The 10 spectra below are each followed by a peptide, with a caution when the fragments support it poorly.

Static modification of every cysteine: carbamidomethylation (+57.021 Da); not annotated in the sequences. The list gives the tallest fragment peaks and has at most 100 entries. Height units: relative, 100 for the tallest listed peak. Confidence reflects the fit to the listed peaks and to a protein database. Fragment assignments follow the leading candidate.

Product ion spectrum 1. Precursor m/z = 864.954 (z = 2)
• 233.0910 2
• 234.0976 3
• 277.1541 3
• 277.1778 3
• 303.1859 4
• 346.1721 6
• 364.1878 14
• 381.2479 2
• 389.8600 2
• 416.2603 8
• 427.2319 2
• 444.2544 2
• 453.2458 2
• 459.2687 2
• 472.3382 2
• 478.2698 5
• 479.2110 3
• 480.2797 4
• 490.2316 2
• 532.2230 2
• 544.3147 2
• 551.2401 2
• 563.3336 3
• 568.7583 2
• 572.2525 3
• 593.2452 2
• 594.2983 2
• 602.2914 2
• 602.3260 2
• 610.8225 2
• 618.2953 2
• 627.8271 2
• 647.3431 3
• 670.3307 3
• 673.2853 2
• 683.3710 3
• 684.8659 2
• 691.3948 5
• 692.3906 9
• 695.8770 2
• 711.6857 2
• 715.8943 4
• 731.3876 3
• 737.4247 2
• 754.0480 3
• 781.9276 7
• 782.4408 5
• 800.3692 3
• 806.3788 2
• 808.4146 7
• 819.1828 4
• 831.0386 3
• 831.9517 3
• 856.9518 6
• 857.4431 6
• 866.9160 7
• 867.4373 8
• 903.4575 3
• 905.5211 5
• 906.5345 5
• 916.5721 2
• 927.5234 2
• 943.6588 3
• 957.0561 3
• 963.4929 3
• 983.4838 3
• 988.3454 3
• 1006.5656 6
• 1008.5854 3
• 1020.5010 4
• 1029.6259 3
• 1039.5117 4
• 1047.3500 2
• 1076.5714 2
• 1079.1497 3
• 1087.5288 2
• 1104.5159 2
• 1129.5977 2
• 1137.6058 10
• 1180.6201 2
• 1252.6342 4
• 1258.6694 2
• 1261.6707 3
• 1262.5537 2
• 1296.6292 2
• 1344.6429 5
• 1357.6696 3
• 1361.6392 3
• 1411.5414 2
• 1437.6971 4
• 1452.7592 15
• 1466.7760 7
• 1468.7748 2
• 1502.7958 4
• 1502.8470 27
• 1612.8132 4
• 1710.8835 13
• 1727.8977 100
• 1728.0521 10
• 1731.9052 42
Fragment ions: y3 +LQR at 416.2603; y4 +F at 563.3336; y5 +Q at 691.3948; y6 +K[+86.0368] at 905.5211; y7 +T at 1006.5656; y8 +M at 1137.6058; y9 +D at 1252.6342; y10^2 +L at 683.3710; y11 +S at 1452.7592; y12^2 +Y at 808.4146; b2 +IY at 277.1541; b3 +S at 364.1878; b3-H2O at 346.1721; b4-H2O at 459.2687; b7-H2O at 806.3788; b8-H2O at 1020.5010; b10-NH3 at 1296.6292
Peptide: IYSLDMTK[+86.0368]QFLQR (confidence 90%)
Elemental formula: C78H125N19O23S
Calculated mass: 1727.8916 Da

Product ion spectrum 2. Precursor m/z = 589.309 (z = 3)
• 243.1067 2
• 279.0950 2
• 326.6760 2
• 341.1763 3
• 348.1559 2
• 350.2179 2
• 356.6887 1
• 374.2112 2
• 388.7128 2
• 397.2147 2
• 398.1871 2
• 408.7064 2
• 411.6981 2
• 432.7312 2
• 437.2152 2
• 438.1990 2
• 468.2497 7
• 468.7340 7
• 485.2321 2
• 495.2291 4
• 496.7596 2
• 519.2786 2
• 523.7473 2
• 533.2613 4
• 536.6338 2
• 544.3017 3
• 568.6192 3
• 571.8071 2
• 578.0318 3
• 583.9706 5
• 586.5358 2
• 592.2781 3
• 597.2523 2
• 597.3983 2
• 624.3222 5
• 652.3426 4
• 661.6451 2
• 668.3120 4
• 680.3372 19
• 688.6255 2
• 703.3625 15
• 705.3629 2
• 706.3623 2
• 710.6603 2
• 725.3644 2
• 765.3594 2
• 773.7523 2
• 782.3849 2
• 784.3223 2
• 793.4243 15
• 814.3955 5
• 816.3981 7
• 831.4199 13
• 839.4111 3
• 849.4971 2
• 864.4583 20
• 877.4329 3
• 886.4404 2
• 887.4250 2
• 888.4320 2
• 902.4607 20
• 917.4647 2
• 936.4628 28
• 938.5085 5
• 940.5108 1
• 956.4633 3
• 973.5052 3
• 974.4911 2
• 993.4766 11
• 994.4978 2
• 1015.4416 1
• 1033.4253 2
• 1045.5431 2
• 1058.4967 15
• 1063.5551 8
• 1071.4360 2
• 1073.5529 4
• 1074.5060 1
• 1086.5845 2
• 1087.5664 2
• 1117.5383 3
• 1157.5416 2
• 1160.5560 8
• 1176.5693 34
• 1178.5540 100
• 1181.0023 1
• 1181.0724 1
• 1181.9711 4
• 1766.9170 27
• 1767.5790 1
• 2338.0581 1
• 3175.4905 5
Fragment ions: y6 at 703.3625; y7 +Q at 831.4199; y8 +A at 902.4607; y9 +A at 973.5052; y10 +L at 1086.5845; b5 at 680.3372; b6 +L at 793.4243; b6^2 at 397.2147; b7 +A at 864.4583; b7^2 at 432.7312; b8^2 +A at 468.2497; b9 +Q at 1063.5551; y7-NH3 at 814.3955; y9-NH3 at 956.4633; b9-H2O at 1045.5431; a5 at 652.3426
Peptide: AHQK[+86.0368]ELAAQLNEEAK (confidence 40%)

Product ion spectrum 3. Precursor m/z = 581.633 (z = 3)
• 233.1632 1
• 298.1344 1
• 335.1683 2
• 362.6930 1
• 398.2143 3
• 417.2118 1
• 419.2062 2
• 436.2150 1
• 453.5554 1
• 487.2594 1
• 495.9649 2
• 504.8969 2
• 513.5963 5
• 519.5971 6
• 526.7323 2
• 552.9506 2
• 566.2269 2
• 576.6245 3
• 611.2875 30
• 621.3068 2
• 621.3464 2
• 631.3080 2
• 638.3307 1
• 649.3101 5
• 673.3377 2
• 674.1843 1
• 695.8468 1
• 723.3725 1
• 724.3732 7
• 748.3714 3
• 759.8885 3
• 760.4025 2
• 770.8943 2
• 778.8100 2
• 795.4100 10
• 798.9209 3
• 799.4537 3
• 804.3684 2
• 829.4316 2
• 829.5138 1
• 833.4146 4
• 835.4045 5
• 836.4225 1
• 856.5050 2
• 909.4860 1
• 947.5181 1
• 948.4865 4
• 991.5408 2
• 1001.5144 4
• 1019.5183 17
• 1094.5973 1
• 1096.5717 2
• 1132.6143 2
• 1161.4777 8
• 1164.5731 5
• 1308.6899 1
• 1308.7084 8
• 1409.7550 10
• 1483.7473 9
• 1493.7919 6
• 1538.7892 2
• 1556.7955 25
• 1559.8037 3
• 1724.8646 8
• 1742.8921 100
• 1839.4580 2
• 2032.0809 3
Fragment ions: y5 at 611.2875; y6 +I at 724.3732; y6^2 at 362.6930; y7 +A at 795.4100; y7^2 at 398.2143; y10 +K[+86.0368]WL at 1308.7084; y11 +T at 1409.7550; y12 +M[+15.9949] at 1556.7955; b5 at 649.3101; b6 +W at 835.4045; b7 +L at 948.4865; b8 +A at 1019.5183; b9 +I at 1132.6143; y12-H2O at 1538.7892; b5-H2O at 631.3080; b8-H2O at 1001.5144; precursor at 1742.8921
Peptide: SVM[+15.9949]TK[+86.0368]WLAIPDHSR (confidence 65%)

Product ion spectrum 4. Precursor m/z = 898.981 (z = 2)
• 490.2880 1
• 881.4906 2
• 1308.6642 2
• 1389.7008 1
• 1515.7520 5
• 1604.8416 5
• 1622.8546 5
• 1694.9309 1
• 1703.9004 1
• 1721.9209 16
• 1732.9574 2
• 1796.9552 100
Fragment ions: y4 at 490.2880; b15 at 1622.8546; b16 +V at 1721.9209; y13-NH3 at 1308.6642; b15-H2O at 1604.8416; b16-H2O at 1703.9004; precursor at 1796.9552
Peptide: KPM[+15.9949]VLGHEAAGTVTK[+86.0368]VG (confidence 35%)

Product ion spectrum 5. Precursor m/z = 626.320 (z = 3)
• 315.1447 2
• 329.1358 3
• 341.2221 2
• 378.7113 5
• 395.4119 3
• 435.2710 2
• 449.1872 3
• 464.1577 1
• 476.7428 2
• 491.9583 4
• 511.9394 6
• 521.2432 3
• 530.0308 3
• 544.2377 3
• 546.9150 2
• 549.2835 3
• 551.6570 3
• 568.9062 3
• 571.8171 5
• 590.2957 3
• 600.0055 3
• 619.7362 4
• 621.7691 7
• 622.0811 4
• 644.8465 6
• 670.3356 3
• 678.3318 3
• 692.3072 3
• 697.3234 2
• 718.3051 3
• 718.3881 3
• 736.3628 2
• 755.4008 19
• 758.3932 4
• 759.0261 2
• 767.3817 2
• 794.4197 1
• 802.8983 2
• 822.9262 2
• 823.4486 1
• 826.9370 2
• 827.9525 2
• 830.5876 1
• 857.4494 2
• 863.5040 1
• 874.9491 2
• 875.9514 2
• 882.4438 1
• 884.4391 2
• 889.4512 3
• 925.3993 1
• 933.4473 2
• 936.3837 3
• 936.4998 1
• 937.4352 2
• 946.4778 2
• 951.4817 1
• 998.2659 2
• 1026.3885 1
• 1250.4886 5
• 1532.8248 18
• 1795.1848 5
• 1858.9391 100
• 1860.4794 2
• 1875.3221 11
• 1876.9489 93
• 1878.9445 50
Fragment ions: y6 at 755.4008; y10^2 at 644.8465; y11^2 +F at 718.3881; y12 +P at 1532.8248; y14^2 +SE at 874.9491; y12-NH3^2 at 758.3932; y13-NH3^2 at 822.9262; b7-NH3 at 933.4473; precursor at 1876.9489
Peptide: QSEPFFK[+86.0368]ATPEERPK (confidence 40%)

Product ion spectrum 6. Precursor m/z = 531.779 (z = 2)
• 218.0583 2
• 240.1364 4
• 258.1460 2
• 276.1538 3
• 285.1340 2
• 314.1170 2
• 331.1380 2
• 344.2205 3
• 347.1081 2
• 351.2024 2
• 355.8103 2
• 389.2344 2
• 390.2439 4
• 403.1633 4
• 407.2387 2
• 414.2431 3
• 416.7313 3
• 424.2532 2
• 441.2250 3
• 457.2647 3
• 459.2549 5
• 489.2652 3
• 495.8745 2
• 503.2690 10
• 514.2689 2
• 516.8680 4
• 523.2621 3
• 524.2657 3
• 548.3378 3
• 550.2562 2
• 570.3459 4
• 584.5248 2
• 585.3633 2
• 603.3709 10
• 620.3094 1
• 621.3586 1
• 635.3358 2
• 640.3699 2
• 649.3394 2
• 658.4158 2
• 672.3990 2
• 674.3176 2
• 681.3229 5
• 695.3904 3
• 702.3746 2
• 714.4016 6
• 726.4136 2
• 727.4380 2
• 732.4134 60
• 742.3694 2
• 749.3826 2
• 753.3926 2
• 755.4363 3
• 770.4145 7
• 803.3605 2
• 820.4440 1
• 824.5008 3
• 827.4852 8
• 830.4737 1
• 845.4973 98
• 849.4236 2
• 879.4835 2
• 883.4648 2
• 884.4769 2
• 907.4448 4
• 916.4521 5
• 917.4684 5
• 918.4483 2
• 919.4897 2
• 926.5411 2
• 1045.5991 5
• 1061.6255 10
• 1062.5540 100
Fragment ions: y2 +EK at 276.1538; y3 +I at 389.2344; y4 +K[+86.0368] at 603.3709; y5 +E at 732.4134; y6 +L at 845.4973; y7^2 +C at 503.2690; b2 +GC at 218.0583; b3 +L at 331.1380; b5 +EK[+86.0368] at 674.3176; b7 +IE at 916.4521; y2-H2O at 258.1460; y4-H2O at 585.3633; y5-H2O at 714.4016; y6-H2O at 827.4852; y6-H2O^2 at 414.2431; precursor-NH3^2 at 523.2621; precursor at 1062.5540; int. CLE at 403.1633; int. LEK[+86.0368] at 457.2647; int. LEK[+86.0368]I at 570.3459
Peptide: GCLEK[+86.0368]IEK (confidence 90%)
Elemental formula: C45H79N11O16S
Calculated mass: 1061.5427 Da

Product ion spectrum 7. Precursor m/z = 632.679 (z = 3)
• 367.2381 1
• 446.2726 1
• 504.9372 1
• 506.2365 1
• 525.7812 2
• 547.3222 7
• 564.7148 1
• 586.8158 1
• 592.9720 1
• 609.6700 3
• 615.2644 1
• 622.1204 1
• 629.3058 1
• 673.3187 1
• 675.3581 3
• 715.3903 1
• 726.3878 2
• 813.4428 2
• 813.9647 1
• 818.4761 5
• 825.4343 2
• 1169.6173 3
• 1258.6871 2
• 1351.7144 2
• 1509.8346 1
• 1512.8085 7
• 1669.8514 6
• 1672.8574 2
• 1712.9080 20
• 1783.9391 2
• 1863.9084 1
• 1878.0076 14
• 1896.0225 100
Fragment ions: y4 at 446.2726; y5 +T at 547.3222; y7 +GK[+86.0368] at 818.4761; y14 at 1509.8346; y15 +C at 1669.8514; b12^2 at 675.3581; precursor at 1896.0225
Peptide: ILCFHGPPGVGK[+86.0368]TSIAR (confidence 40%)

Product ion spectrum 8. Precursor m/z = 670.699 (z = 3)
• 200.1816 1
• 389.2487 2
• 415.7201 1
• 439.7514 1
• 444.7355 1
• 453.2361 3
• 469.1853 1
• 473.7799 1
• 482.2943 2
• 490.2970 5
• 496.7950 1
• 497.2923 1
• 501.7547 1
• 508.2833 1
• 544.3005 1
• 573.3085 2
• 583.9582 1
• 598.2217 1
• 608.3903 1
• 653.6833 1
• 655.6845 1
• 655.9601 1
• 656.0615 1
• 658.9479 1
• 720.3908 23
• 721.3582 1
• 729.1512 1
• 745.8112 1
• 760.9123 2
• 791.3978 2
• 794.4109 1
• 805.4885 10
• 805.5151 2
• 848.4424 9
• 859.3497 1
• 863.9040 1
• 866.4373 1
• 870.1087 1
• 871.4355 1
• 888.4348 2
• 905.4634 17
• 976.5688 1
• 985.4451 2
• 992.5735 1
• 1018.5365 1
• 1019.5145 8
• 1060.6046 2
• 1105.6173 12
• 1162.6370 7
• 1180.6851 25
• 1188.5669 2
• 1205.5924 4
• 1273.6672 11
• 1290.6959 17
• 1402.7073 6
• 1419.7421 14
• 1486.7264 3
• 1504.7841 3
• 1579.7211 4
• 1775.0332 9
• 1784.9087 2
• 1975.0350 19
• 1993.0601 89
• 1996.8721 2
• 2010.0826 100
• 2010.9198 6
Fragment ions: y3 +LTR at 389.2487; y4 +T at 490.2970; y6 +ET at 720.3908; y7 +Q at 848.4424; y8 +G at 905.4634; y8^2 at 453.2361; y9 +N at 1019.5145; y10 +W at 1205.5924; b6 at 805.4885; b8 +WN at 1105.6173; b9 +G at 1162.6370; b10 +Q at 1290.6959; b11 +E at 1419.7421; y7-H2O^2 at 415.7201; y8-NH3 at 888.4348; y9-NH3^2 at 501.7547; y10-NH3 at 1188.5669; b8-H2O^2 at 544.3005; b9-NH3^2 at 573.3085; b10-NH3 at 1273.6672; b11-NH3 at 1402.7073; precursor at 2010.0826
Peptide: LIHVQK[+86.0368]WNGQETTLTR (confidence 90%)
Elemental formula: C89H144N26O27
Calculated mass: 2009.0694 Da

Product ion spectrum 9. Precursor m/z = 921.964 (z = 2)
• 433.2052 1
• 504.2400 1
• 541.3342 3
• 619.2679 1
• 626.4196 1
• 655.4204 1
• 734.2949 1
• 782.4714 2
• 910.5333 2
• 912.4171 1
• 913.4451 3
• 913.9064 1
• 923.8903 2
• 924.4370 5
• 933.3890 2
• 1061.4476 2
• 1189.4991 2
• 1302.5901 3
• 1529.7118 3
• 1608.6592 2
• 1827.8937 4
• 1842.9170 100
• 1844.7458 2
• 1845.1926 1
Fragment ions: y3 +EER at 433.2052; y4 +A at 504.2400; y5 +D at 619.2679; y6 +D at 734.2949; y8 +QA at 933.3890; y9 +Q at 1061.4476; y10 +Q at 1189.4991; y11 +L at 1302.5901; y13 +QV at 1529.7118; b4 at 541.3342; b6 +LQ at 782.4714; b7 +Q at 910.5333; precursor-NH3^2 at 913.4451; precursor at 1842.9170
Peptide: K[+72.0211]IQVLQQQADDAEER (confidence 90%)
Elemental formula: C76H127N23O30
Calculated mass: 1841.9119 Da

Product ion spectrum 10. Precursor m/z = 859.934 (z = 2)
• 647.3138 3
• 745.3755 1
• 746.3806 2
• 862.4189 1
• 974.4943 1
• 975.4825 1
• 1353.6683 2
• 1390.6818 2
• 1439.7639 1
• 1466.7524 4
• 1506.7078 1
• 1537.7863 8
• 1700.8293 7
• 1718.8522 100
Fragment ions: y6 at 647.3138; y7 +V at 746.3806; y9 +DI at 974.4943; y12 +SEK[+72.0211] at 1390.6818; b7 at 745.3755; b13 at 1353.6683; b14 +L at 1466.7524; b15 +A at 1537.7863; precursor at 1718.8522
Peptide: ISGASEK[+72.0211]DIVHSGLAY (confidence 40%)

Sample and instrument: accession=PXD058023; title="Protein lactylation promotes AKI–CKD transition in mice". Source species: Mus musculus. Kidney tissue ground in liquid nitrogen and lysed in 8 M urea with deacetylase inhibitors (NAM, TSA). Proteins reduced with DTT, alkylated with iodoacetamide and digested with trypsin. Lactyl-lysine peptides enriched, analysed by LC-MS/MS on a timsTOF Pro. Proteolysis: trypsin. The spectra were recorded on timsTOF Pro. Note that fragments of known charge are reported as if singly charged.